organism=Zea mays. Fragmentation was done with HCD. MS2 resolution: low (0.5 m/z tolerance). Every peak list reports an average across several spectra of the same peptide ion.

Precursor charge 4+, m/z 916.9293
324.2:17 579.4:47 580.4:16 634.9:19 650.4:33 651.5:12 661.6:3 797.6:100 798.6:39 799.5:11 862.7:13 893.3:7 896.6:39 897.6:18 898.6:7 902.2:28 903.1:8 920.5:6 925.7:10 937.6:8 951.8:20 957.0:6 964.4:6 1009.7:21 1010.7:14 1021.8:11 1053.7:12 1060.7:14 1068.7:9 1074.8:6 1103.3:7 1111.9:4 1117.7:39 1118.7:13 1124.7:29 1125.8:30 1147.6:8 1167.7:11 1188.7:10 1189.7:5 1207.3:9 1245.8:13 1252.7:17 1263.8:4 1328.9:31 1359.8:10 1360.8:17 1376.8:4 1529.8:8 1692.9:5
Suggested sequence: AHDANFSNRPPNSGAEHVAYNYQDLVFAPYGSR
Certainty: probable, 90%
Modified residues: none
Molecular formula: C162H230N48O51
Theoretical neutral mass: 3663.6880 Da
Explained intensity: 68%
Bonds covered: 13 of 32
Marked peaks:
- b3, 324.2
- y5, 579.4
- y5 isotope, 580.4
- b18+++, 634.9
- y6, 650.4
- y6 isotope, 651.5
- y7, 797.6
- y7 isotope, 798.6
- y8, 896.6
- y8 isotope, 897.6
- b17++, 902.2
- b18++, 951.8
- b26+++, 957.0
- y9, 1009.7
- y9 isotope, 1010.7
- b20++, 1068.7
- y10, 1124.7
- b21++, 1125.8
- b22++, 1207.3
- y11, 1252.7
- b24++, 1328.9
- y13, 1529.8
- y14, 1692.9